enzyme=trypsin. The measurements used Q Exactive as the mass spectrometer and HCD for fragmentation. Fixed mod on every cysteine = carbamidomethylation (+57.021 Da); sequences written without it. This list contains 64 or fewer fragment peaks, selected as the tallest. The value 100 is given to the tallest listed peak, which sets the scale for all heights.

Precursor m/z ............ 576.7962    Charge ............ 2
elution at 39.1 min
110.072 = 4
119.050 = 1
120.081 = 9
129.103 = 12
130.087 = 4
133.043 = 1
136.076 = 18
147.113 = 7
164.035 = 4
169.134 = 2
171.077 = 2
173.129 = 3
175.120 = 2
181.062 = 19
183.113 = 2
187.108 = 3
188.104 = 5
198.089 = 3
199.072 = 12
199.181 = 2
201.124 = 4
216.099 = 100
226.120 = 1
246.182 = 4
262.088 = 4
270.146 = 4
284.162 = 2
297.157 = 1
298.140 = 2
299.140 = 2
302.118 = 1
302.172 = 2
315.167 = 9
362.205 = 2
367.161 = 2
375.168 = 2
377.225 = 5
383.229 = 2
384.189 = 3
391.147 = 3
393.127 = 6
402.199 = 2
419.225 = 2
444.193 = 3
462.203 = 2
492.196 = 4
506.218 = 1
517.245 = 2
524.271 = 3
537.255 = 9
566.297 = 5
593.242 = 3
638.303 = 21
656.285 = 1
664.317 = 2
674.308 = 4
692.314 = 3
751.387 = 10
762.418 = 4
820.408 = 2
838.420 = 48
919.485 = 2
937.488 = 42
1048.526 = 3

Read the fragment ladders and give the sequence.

The precursor's neutral mass is 1151.578 Da, given m/z 576.7962 and charge 2+.

y series, reading in from the C-terminus, initial value water plus a proton (19.018):
y1 147.113: +128.095 = K
y2 246.182: +99.069 = V
y3 377.225: +131.043 = M
y4 537.255: +160.030 = C(+57.02)
y5 638.303: +101.048 = T
y6 751.387: +113.084 = L/I
y7 838.420: +87.033 = S
y8 937.488: +99.068 = V
Mass difference, last y ion to MH+: 215.10 = a gap consistent with N + T, or Q + S

Series: b; read from: N-terminus; start: a proton (1.007):
b2 216.099: +215.092 = a gap consistent with N + T, or Q + S
b3 315.167: +99.068 = V
b4 402.199: +87.032 = S

These steps get as far as {215.092}VSLTCMVK, leaving the gaps open. L is written for L/I.

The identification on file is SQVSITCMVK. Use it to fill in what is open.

SQ weighs 215.091, for the gap of 215.092.
Whole peptide: calculated 1151.568 Da, measured 1151.578.

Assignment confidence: near certain
Matched peaks:
- y1, 147.113
- y2, 246.182
- y3, 377.225
- y4, 537.255
- y5, 638.303
- y6, 751.387
- y7, 838.420
- y8, 937.488
- b2, 216.099
- b3, 315.167
- b4, 402.199
- y1-H2O, 129.103
- y1-NH3, 130.087
- y7-H2O, 820.408
- y8-H2O, 919.485
- y9-NH3, 1048.526
- y9-H2O^2+, 524.271
- b2-H2O, 198.089
- b2-NH3, 199.072
- b3-H2O, 297.157
- b3-NH3, 298.140
- b4-H2O, 384.189
- a2, 188.104
- internal SI-CO, 173.129
- internal SI-H2O, 183.113
- internal VS, 187.108
- internal SI, 201.124
- internal TC, 262.088
- internal SIT-H2O, 284.162
- internal SIT, 302.172
- internal ITC, 375.168
- internal CMV, 391.147
- internal TCM, 393.127
- internal SITC, 462.203
- internal TCMV, 492.196
- Imm-C(cam), 133.043